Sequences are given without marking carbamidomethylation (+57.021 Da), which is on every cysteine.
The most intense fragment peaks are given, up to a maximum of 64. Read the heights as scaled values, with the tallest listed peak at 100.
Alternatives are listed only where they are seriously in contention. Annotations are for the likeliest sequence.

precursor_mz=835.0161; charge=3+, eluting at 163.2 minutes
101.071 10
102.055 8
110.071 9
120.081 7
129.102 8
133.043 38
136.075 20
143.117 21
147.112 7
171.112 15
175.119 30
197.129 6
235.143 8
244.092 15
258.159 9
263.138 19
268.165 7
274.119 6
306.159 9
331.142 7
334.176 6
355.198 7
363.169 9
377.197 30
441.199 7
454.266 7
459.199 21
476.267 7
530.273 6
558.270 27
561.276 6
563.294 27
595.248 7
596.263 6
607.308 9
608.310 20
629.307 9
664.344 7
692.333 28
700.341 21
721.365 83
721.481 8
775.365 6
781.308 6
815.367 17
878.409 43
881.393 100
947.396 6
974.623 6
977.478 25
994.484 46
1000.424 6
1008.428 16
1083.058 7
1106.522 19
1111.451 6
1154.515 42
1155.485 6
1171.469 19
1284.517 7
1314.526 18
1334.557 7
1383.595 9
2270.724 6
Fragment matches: 175.12: y1, 306.16: y2, 377.20: y3, 476.27: y4, 563.29: y5, 664.34: y6, 721.37: y7, 881.39: y8, 441.20: y8++, 994.48: y9, 1154.52: y10, 1314.53: y11, 171.11: b2, 331.14: b3, 459.20: b4, 558.27: b5, 629.31: b6, 700.34: b7, 815.37: b8, 1171.47: b11-H2O, 143.12: a2, 530.27: a5, 244.09: internal NE, 101.07: imm. Q, 102.06: imm. E, 133.04: imm. C(cam)
Suggested sequence: LGCQVAADMNECCLCGTSVAMR
Est. probability: 99%
Modified residues: only the fixed ones
Chemical formula: C96H163N31O35S6
Monoisotopic mass: 2502.0252 Da
Mass error: +0.5 ppm
Intensity explained: 61%
Source protein: Placenta-specific gene 8 protein (PLAC8, Q9NZF1)
Residues the ladder does not order: L1-G2, M9-E11

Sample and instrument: The sample derives from Homo sapiens. Recorded for this sample: fraction: 04. Precursor fragmentation: HCD.